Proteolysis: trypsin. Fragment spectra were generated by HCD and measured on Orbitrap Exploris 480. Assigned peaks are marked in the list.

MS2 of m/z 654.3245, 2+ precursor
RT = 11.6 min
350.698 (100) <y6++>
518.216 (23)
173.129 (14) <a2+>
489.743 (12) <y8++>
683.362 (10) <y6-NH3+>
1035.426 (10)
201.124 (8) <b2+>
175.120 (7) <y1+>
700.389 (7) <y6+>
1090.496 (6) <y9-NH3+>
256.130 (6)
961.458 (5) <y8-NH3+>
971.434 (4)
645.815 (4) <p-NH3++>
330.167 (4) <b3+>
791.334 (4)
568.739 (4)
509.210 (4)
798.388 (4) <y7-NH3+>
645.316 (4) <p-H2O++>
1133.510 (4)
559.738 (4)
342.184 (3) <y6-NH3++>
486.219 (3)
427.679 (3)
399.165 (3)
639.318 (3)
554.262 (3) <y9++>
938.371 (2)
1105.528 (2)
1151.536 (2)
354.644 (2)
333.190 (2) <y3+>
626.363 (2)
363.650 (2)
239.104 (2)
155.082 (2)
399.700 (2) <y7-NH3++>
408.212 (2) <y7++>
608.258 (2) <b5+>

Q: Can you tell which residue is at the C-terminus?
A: Arginine, i.e. R.

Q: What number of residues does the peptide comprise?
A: A total of 11 residues.

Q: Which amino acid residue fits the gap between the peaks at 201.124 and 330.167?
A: Subtraction gives 129.043, which matches the residue mass of glutamate (E) (129.043).

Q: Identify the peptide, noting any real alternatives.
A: SIEYDPNRSAR 99%

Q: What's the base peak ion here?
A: The ion y6++ gives the peak at m/z 350.698; it corresponds to the last 6 residues (PNRSAR), charge 2+.

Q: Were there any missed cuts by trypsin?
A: Yes, 1; the enzyme did not cut after R8.